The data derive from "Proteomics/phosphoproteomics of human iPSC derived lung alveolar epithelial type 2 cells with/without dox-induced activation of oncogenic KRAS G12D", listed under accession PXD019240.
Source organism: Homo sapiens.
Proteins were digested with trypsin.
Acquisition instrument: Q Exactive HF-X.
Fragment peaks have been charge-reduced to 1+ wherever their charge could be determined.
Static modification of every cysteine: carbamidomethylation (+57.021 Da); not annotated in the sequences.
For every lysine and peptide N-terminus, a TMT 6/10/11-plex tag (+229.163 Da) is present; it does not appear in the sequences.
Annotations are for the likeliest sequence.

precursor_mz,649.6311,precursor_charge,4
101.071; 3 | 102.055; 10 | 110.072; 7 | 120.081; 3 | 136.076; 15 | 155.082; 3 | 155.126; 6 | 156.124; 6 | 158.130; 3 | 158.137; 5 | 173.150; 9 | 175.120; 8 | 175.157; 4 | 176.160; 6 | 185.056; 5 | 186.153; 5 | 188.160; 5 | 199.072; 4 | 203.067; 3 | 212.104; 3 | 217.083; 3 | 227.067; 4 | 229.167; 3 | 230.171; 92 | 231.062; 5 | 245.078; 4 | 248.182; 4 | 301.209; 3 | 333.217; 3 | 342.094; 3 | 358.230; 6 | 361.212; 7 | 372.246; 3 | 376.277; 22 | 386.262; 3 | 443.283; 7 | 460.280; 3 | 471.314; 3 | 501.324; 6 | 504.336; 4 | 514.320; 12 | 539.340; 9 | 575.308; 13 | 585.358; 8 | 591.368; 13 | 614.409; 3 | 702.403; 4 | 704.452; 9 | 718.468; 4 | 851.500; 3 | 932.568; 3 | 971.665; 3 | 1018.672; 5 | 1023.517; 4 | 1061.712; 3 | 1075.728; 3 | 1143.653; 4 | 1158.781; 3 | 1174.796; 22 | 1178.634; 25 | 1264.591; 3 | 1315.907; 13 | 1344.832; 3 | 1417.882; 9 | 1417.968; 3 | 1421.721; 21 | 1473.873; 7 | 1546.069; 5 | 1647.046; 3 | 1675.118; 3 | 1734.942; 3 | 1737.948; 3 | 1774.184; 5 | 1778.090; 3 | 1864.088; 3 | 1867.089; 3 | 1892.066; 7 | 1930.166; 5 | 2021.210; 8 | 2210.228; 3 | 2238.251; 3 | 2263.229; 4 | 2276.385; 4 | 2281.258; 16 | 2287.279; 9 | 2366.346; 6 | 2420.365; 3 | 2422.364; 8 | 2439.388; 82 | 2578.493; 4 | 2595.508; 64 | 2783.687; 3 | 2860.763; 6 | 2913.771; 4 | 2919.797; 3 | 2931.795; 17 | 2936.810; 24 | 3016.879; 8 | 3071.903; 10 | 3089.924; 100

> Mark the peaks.
376.277 = y1; 504.336 = y2; 591.368 = y3; 704.452 = y4; 1061.712 = y5; 1174.796 = y6; 1417.882 = y8; 2021.210 = y11; 361.212 = b1; 460.280 = b2; 575.308 = b3; 932.568 = b4; 1178.634 = b6; 1421.721 = b8; 1892.066 = b10; 333.217 = a1; 2595.508 = p; 101.071 = imm(Q); 230.171 = whole tag

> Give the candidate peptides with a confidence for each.
1. MVDKMDQDLKISQK (0.99)

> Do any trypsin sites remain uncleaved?
Yes, 2; the enzyme did not cut after K4 and K10.

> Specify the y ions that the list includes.
y1, y2, y3, y4, y5, y6, y8 and y11.

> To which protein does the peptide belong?
Synaptosomal-associated protein 29 (SNAP29, O95721), residues 94 to 107.